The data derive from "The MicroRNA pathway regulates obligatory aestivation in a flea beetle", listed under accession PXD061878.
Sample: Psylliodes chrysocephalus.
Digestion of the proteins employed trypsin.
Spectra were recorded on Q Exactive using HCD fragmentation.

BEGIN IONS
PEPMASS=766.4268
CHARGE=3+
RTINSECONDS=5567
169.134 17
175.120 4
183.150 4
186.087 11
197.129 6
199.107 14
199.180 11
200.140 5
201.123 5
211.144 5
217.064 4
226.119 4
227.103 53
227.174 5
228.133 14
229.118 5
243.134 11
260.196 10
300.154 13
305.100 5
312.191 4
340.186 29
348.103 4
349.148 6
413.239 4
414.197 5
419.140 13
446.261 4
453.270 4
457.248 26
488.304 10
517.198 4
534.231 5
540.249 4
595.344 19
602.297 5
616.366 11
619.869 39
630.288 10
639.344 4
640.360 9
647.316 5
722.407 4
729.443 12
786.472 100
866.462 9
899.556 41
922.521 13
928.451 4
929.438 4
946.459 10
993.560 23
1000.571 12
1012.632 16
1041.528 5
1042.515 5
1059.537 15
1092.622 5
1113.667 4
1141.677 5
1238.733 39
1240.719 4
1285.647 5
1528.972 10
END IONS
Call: GQSNFILEGLPEILGLQDILK (firm)
Mods: none
Elemental formula: C105H173N25O32
Share of listed intensity explained: 70%
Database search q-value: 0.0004
Source protein: Uncharacterized protein (PSYICH_LOCUS2839, A0A9P0CM61)
Location: 171-191
Fragment assignments: 260.20 y2, 488.30 y4, 616.37 y5, 729.44 y6, 786.47 y7, 899.56 y8, 1012.63 y9, 1141.68 y10, 1238.73 y11, 619.87 y11^2, 186.09 b2, 534.23 b5, 647.32 b6, 946.46 b9, 1059.54 b10, 1285.65 b12, 517.20 b5-NH3, 630.29 b6-NH3, 928.45 b9-H2O, 929.44 b9-NH3, 1041.53 b10-H2O, 1042.52 b10-NH3, 183.15 internal LP-CO, 199.11 internal PE-CO, 199.18 internal IL-CO, 201.12 internal DI-CO, 211.14 internal LP, 227.10 internal PE, 227.17 internal IL, 229.12 internal DI, 243.13 internal LE, 300.15 internal LEG, 340.19 internal LPE, 349.15 internal SNF, 413.24 internal ILEG, 414.20 internal GLQD, 453.27 internal LPEI